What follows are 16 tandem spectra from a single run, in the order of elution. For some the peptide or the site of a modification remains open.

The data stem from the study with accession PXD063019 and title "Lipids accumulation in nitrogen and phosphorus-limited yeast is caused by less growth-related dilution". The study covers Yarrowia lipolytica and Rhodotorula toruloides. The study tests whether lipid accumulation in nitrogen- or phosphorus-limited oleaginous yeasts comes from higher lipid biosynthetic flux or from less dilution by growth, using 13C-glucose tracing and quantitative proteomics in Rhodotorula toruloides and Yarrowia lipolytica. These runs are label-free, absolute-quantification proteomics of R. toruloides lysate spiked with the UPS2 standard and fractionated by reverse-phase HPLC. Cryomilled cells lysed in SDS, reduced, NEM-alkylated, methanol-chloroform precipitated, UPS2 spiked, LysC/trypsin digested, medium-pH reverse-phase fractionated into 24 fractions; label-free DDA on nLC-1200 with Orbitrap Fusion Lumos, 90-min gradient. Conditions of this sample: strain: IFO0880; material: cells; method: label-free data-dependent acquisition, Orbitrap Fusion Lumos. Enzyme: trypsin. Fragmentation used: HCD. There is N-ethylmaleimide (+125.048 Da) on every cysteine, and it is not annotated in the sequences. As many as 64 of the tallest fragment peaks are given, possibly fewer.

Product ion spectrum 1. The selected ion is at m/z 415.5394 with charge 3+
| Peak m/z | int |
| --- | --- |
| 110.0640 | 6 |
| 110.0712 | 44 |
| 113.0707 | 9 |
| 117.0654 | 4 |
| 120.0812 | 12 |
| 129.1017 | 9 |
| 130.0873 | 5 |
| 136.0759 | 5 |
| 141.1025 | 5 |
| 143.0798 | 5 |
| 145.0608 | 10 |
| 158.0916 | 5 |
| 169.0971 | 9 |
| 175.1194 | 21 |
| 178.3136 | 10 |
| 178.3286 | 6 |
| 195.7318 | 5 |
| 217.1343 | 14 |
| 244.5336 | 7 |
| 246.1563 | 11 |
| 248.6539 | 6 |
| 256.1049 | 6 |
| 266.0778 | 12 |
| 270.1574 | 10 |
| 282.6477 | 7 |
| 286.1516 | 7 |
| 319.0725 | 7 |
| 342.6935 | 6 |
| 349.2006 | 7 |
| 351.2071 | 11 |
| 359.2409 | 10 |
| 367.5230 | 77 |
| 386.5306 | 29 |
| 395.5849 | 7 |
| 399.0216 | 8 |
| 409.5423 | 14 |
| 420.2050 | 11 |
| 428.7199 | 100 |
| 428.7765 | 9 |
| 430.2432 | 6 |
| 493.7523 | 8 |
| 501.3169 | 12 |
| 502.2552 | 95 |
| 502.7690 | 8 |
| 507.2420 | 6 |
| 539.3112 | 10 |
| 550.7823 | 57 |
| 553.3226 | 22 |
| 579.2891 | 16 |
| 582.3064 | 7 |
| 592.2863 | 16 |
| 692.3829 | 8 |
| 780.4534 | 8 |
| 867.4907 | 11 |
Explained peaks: none
Putative IDs: no confident match
Neutral mass: 1243.596 Da

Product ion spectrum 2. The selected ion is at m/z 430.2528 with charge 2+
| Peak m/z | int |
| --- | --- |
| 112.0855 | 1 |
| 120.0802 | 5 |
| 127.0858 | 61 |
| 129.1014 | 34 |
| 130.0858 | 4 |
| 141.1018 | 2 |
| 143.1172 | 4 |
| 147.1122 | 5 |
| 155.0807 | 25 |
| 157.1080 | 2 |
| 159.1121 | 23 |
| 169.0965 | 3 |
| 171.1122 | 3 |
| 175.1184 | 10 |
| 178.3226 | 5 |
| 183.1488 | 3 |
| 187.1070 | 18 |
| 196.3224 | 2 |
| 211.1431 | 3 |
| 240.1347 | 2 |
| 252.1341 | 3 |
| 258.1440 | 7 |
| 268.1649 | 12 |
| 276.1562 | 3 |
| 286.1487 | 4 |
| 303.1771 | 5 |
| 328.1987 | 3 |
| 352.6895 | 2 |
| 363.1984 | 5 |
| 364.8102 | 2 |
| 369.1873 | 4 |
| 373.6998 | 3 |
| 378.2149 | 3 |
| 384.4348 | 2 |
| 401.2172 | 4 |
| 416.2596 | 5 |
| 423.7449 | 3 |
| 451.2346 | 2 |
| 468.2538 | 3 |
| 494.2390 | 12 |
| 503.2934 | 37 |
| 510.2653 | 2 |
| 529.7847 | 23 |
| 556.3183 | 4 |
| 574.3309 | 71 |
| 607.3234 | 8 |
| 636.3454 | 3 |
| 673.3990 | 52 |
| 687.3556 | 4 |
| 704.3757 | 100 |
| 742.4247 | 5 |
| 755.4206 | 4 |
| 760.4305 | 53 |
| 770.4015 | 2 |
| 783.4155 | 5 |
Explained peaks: y_1 (175.1184), y_2 (303.1771), y_3 (416.2596), y_4 (503.2934), y_5 (574.3309), y_6 (673.3990), y_7 (760.4305), b_2 (187.1070), y_1-H2O (157.1080), y_2-NH3 (286.1487), y_5-H2O (556.3183), y_6-H2O^2 (328.1987), y_7-H2O (742.4247), b_2-H2O (169.0965), b_3-H2O (268.1649), a_2 (159.1121), internal VA-CO (143.1172), internal VA (171.1122), internal SVA-H2O (240.1347), internal SVA (258.1440), immonium R-NH3 (112.0855)
Putative IDs:
1) VSVASIQR 0.99
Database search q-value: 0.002
Neutral mass: 858.491 Da

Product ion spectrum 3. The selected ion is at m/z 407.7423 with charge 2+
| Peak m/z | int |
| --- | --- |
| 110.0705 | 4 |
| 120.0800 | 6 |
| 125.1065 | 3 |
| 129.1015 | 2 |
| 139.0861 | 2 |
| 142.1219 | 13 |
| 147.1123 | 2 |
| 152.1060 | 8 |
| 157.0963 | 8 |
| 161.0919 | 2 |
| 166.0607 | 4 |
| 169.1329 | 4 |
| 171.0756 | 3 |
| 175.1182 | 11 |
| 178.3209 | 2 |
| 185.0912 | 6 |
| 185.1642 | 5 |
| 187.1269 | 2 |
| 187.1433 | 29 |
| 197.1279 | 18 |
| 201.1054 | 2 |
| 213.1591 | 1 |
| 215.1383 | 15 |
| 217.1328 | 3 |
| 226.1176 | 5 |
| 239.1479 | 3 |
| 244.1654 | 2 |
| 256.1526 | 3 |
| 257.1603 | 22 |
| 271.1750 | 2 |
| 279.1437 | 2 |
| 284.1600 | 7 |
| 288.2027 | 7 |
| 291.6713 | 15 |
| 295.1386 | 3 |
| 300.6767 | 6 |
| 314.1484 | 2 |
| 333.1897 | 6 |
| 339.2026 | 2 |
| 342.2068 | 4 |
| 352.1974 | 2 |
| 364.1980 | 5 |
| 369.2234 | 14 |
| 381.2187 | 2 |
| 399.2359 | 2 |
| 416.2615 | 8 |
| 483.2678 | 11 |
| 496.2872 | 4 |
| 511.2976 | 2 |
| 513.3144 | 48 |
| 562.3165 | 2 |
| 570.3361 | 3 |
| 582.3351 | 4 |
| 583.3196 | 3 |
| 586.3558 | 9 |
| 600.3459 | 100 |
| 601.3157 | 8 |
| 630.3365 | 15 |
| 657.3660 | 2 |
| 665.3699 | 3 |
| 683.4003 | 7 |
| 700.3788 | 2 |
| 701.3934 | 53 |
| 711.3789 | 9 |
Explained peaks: y_1 (175.1182), y_2 (288.2027), y_3 (416.2615), y_4 (513.3144), y_4^2 (257.1603), y_5 (600.3459), y_5^2 (300.6767), y_6 (701.3934), b_2 (215.1383), y_2-NH3 (271.1750), y_4-NH3 (496.2872), y_5-H2O (582.3351), y_5-NH3 (583.3196), y_5-H2O^2 (291.6713), b_2-H2O (197.1279), b_3-H2O (284.1600), a_2 (187.1433), internal SP-CO (157.0963), internal SP (185.0912), internal PQ (226.1176), internal PQL (339.2026)
Putative IDs:
1) LTSPQLR 0.95
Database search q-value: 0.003
Neutral mass: 813.470 Da

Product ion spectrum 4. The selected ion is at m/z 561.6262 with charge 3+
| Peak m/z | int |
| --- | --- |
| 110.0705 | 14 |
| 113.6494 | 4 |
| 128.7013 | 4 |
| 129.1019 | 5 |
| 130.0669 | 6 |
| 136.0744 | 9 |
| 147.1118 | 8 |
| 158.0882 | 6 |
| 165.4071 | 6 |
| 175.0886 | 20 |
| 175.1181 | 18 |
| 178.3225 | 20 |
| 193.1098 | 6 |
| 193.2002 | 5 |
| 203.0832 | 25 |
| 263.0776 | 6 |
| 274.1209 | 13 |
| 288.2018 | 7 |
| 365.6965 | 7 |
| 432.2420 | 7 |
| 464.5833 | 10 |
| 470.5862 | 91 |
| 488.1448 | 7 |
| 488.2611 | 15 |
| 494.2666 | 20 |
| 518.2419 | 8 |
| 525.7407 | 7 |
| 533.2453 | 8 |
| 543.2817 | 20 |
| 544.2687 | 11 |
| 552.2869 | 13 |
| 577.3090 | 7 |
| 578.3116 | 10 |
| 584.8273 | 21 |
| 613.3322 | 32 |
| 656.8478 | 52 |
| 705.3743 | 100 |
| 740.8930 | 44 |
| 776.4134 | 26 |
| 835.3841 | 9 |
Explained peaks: none
Putative IDs: no confident match
Neutral mass: 1681.857 Da

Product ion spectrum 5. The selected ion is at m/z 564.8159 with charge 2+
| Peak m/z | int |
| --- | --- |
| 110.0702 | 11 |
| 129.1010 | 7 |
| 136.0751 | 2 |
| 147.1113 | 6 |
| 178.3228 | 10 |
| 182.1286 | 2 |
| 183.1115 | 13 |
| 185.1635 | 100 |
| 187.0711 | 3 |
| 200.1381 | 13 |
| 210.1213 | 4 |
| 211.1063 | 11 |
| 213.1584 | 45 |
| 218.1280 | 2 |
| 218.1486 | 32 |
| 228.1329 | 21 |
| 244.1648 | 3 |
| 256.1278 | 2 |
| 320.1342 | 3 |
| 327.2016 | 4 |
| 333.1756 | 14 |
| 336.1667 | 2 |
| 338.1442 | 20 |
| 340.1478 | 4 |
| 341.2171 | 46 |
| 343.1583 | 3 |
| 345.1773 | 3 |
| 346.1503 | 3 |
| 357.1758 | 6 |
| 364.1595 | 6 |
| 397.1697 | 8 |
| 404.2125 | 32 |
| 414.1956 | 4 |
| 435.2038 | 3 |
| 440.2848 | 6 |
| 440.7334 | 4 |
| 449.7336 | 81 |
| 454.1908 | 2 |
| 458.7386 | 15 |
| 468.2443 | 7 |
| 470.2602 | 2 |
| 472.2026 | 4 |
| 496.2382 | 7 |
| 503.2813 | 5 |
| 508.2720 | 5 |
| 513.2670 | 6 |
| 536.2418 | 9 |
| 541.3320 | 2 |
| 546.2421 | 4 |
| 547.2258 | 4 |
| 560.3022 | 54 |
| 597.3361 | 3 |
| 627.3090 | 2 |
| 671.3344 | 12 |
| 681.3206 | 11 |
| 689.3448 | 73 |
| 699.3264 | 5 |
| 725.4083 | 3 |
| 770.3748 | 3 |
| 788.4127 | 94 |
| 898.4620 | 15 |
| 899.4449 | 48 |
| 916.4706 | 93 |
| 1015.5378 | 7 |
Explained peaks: y_1 (147.1113), y_2 (244.1648), y_8 (788.4127), y_9 (916.4706), y_9^2 (458.7386), y_10 (1015.5378), y_10^2 (508.2720), b_2 (213.1584), b_3 (341.2171), b_5 (541.3320), y_1-H2O (129.1010), y_9-H2O (898.4620), y_9-NH3 (899.4449), y_9-H2O^2 (449.7336), a_2 (185.1635), internal AD (187.0711), internal VQ-CO (200.1381), internal VQ (228.1329)
Putative IDs:
1) IVQSLAADSPK 0.75
Neutral mass: 1127.617 Da

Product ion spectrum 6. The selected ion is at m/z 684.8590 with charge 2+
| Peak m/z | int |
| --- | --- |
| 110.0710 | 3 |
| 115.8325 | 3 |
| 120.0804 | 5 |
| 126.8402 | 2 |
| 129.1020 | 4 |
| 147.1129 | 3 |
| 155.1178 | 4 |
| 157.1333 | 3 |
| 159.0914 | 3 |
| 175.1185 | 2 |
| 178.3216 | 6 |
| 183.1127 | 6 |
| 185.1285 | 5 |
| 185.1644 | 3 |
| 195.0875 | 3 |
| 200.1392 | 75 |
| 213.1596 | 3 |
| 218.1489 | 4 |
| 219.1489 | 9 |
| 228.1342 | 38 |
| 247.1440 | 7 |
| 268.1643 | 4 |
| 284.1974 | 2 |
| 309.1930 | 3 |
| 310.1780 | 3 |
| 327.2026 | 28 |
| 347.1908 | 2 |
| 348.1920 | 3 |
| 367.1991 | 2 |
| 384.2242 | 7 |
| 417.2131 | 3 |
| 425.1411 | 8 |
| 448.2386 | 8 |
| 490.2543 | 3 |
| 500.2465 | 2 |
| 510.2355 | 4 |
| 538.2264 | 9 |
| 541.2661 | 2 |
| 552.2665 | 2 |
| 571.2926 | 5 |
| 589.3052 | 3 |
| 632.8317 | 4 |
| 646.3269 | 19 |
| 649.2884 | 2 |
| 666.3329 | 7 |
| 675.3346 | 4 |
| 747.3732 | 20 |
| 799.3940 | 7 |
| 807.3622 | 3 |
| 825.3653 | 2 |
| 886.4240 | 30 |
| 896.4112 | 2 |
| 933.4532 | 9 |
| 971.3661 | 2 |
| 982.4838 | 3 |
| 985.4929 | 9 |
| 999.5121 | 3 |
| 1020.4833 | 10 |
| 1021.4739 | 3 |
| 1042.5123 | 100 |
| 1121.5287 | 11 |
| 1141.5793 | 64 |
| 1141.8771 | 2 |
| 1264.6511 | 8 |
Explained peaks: none
Putative IDs: unidentified
Neutral mass: 1367.703 Da

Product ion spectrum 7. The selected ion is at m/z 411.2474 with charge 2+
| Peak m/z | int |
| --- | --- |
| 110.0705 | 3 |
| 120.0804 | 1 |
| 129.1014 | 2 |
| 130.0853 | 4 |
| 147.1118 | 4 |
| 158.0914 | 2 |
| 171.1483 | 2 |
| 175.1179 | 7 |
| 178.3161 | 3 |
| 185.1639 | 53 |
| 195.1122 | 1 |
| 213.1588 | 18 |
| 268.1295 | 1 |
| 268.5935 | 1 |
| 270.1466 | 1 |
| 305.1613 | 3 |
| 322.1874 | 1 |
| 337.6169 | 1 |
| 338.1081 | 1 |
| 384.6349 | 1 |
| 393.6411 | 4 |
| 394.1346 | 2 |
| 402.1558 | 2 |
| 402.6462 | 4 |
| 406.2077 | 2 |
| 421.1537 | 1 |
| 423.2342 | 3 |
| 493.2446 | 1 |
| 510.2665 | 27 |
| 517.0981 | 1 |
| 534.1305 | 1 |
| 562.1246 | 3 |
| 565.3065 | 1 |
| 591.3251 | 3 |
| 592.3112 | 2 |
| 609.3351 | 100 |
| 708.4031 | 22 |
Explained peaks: y_1 (175.1179), y_2 (322.1874), y_3 (423.2342), y_4 (510.2665), y_5 (609.3351), y_6 (708.4031), b_2 (213.1588), y_1-NH3 (158.0914), y_2-NH3 (305.1613), y_3-NH3 (406.2077), y_4-NH3 (493.2446), y_5-H2O (591.3251), y_5-NH3 (592.3112), a_2 (185.1639), immonium F (120.0804)
Putative IDs:
1) IVVSTFR 0.99
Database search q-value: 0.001
Neutral mass: 820.480 Da

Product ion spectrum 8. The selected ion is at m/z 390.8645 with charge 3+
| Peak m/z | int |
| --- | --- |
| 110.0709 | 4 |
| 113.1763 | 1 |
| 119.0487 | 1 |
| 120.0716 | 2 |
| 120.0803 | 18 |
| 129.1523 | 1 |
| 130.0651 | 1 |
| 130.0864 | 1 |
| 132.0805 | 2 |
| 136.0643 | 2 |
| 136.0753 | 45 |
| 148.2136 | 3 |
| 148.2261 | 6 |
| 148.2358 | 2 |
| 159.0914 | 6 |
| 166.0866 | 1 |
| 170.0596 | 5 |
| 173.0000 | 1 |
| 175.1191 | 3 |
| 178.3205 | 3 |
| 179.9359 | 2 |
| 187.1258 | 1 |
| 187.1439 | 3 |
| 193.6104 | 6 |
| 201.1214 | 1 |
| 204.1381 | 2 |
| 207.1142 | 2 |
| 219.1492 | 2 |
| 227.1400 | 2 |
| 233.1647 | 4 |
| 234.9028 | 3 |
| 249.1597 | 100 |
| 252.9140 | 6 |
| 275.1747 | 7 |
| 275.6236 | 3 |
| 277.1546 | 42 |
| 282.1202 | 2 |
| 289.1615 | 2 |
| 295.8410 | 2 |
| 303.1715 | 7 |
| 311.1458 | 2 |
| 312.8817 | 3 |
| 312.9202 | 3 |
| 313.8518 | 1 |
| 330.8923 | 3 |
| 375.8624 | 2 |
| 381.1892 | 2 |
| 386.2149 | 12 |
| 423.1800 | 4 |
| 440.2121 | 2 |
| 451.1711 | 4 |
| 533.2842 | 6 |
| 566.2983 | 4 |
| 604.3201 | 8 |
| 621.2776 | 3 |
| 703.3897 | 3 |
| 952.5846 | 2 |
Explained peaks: y_1 (175.1191), y_3 (289.1615), y_4 (386.2149), y_4^2 (193.6104), y_5 (533.2842), y_6 (604.3201), y_7 (703.3897), immonium H (110.0709), immonium F (120.0803), immonium W (159.0914)
Putative IDs:
1) WSGHVAFPGGR 0.98
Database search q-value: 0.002
Neutral mass: 1169.572 Da

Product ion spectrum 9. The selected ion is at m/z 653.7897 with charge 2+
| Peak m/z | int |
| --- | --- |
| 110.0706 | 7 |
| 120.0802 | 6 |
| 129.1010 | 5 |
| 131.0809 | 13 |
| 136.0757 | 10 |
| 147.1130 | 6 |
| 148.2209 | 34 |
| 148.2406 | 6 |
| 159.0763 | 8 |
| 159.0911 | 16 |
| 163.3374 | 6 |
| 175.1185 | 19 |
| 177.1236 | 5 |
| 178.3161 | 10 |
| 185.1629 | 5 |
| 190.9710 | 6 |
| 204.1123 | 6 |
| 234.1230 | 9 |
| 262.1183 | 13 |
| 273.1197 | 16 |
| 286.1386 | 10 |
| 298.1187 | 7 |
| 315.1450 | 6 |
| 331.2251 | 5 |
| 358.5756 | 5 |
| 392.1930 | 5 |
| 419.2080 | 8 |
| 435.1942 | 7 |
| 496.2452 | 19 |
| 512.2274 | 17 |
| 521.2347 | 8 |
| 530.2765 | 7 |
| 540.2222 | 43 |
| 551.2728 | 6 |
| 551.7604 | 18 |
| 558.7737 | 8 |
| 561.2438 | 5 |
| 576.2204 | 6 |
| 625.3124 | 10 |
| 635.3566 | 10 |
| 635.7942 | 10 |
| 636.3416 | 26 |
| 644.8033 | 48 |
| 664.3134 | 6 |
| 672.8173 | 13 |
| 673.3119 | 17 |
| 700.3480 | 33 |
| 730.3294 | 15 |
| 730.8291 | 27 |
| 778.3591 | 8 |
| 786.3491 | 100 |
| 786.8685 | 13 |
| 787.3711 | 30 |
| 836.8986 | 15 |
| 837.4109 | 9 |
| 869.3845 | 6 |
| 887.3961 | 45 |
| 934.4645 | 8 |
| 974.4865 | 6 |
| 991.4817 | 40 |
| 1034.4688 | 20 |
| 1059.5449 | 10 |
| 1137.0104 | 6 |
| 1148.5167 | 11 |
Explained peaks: y_1 (147.1130), y_4 (561.2438), y_6 (786.3491), y_7 (887.3961), y_8 (1034.4688), y_9 (1148.5167), b_2 (159.0763), b_3 (273.1197), b_5 (521.2347), y_1-H2O (129.1010), y_7-H2O (869.3845), y_7-H2O^2 (435.1942), a_2 (131.0809), immonium F (120.0802)
Putative IDs:
1) SANFTPQDACK 0.95
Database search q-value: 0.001
Neutral mass: 1305.565 Da

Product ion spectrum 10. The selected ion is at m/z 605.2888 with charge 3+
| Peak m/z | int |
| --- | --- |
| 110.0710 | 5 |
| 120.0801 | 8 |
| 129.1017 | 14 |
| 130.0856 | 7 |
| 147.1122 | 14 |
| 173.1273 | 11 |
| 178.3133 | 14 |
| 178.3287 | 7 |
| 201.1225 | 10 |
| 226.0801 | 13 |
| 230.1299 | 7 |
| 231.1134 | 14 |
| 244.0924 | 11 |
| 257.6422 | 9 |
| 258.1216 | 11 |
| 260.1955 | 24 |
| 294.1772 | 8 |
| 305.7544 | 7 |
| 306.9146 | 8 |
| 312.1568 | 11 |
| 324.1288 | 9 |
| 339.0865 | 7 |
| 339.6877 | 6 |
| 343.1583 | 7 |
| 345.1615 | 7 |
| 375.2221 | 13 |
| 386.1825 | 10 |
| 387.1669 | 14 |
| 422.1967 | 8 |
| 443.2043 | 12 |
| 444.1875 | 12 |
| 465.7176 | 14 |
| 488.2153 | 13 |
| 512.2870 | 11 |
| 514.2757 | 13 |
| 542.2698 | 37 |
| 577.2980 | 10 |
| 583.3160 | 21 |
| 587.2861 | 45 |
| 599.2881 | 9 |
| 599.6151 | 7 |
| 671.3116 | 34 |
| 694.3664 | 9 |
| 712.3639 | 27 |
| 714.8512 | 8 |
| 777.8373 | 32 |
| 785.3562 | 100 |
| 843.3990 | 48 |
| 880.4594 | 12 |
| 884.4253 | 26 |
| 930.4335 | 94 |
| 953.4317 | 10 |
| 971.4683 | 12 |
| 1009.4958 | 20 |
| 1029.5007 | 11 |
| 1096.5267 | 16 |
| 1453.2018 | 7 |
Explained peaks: none
Putative IDs: unknown
Neutral mass: 1812.845 Da

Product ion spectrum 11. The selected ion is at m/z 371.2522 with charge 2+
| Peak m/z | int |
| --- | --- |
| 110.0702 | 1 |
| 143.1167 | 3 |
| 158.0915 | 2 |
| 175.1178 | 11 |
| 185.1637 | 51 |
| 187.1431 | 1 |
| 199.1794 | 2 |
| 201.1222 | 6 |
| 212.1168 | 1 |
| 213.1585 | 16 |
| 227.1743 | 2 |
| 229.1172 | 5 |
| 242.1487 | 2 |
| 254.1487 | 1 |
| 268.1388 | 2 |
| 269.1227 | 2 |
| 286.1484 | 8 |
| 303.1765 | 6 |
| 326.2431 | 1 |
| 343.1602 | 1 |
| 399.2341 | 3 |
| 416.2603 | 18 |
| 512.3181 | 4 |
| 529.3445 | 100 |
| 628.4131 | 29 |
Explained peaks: y_1 (175.1178), y_3 (303.1765), y_4 (416.2603), y_5 (529.3445), y_6 (628.4131), b_2 (213.1585), b_3 (326.2431), y_1-NH3 (158.0915), y_3-NH3 (286.1484), y_4-NH3 (399.2341), y_5-NH3 (512.3181), a_2 (185.1637), internal LL-CO (199.1794), internal LL (227.1743), internal LGA (242.1487)
Putative IDs:
1) LVLLGAR 0.85
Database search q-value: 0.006
Neutral mass: 740.490 Da

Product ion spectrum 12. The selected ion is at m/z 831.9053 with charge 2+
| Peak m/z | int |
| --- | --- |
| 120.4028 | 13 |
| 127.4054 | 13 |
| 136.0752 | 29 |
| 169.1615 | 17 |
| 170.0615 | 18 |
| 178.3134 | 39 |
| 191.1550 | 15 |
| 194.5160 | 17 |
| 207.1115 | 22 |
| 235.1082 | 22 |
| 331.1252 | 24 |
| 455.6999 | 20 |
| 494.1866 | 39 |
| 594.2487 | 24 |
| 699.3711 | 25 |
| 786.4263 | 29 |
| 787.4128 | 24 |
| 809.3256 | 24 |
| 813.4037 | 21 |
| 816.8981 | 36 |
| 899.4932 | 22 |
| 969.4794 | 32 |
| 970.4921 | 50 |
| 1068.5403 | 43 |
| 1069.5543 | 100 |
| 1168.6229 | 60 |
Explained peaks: none
Putative IDs: unassigned
Neutral mass: 1661.796 Da

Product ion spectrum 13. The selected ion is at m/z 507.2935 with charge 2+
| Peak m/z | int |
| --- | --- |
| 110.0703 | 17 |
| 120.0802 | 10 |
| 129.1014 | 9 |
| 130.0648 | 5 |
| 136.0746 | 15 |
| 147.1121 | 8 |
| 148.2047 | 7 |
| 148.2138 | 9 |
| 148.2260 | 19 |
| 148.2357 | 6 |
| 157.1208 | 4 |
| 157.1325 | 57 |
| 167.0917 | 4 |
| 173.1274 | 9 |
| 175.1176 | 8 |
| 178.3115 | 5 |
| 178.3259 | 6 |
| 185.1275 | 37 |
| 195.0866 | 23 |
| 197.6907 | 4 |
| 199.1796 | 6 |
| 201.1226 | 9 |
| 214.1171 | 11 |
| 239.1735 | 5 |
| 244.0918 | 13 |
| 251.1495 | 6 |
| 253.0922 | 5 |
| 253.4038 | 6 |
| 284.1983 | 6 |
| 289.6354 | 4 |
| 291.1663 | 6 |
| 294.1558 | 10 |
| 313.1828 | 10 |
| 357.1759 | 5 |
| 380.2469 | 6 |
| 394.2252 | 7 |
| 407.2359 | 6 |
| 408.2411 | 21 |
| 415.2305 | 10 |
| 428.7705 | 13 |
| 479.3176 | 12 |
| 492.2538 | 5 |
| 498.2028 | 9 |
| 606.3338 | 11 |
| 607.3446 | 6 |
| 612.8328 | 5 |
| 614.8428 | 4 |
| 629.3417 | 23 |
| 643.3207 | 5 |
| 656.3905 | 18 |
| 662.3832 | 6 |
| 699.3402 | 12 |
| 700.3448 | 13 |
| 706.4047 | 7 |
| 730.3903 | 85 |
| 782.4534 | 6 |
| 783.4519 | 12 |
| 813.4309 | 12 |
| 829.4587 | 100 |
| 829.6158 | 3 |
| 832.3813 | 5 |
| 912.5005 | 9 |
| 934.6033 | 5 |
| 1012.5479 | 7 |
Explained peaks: y_1 (175.1176), y_4 (629.3417), y_5 (730.3903), y_6 (829.4587), y_6^2 (415.2305), b_2 (185.1275), b_3 (284.1983), a_2 (157.1325), internal VT-CO (173.1274), internal VT (201.1226)
Putative IDs:
1) ALVTCLLR 0.40
Neutral mass: 1012.572 Da
Probably mixed in: GHVNVVVIGHVDSGK [z=3] - y_1 (147.1121), b_2 (195.0866), y_3 (291.1663), b_3 (294.1558), b_6 (606.3338), y_7 (699.3402)

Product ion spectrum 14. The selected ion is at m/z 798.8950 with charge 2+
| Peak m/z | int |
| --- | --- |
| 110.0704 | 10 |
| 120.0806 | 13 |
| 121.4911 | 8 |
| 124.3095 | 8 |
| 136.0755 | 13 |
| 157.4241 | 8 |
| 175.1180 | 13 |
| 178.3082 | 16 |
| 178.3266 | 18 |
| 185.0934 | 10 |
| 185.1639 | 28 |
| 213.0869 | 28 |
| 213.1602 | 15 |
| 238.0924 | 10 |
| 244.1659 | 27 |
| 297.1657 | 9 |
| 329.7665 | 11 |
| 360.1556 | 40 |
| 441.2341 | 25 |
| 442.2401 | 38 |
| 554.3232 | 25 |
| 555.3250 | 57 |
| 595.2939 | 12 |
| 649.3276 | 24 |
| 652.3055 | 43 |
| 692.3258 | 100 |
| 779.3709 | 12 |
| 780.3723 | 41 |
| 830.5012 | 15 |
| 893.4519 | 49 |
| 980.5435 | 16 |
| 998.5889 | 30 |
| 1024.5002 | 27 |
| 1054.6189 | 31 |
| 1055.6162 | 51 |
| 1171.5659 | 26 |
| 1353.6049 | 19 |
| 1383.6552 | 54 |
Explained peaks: none
Putative IDs: no confident match
Neutral mass: 1595.775 Da

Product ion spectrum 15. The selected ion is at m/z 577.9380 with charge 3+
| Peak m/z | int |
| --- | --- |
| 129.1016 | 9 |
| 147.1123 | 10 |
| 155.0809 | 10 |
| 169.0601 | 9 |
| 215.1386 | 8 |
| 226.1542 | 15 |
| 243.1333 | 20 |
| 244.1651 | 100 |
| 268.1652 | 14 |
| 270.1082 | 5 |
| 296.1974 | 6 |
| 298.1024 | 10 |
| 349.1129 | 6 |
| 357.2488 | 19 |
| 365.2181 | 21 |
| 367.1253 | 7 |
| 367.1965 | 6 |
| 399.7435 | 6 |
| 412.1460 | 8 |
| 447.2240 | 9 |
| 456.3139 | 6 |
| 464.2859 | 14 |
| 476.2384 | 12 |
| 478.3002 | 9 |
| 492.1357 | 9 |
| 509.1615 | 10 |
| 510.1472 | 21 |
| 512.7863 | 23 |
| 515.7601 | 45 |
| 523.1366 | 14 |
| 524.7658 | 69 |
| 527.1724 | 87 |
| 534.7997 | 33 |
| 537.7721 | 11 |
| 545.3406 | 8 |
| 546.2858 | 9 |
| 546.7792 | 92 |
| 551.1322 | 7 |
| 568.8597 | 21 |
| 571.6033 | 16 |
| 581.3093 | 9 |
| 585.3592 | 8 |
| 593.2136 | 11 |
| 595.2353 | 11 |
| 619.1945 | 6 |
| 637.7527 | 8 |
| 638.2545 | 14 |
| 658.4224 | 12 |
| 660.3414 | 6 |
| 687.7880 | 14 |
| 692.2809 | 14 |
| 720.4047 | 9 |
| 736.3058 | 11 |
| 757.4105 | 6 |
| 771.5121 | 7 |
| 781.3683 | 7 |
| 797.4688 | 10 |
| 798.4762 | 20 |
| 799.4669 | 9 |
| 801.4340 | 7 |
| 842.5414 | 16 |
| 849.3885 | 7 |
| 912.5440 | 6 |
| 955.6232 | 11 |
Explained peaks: none
Putative IDs: unidentified
Neutral mass: 1730.792 Da

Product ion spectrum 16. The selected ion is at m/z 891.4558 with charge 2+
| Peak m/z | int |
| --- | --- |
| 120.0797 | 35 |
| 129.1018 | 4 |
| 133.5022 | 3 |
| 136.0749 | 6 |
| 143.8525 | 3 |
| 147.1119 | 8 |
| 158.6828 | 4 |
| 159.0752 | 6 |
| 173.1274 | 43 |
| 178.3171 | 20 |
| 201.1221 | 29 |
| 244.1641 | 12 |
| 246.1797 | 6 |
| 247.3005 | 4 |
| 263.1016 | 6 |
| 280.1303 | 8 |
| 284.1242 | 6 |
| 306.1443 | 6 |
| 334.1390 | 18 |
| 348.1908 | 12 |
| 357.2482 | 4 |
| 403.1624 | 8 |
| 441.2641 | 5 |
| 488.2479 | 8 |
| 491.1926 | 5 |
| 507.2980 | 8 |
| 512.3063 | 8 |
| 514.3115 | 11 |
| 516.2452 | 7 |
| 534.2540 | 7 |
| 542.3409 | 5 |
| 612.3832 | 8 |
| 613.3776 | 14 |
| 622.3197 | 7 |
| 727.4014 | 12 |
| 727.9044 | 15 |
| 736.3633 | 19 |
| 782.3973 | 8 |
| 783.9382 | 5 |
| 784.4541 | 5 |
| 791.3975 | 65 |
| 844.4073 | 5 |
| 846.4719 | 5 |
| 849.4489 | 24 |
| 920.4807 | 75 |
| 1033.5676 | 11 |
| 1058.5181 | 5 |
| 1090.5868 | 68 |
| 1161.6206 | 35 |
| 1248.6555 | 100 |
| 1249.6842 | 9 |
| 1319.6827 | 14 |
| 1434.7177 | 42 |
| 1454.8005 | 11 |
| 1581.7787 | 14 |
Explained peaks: none
Putative IDs: unassigned
Neutral mass: 1780.897 Da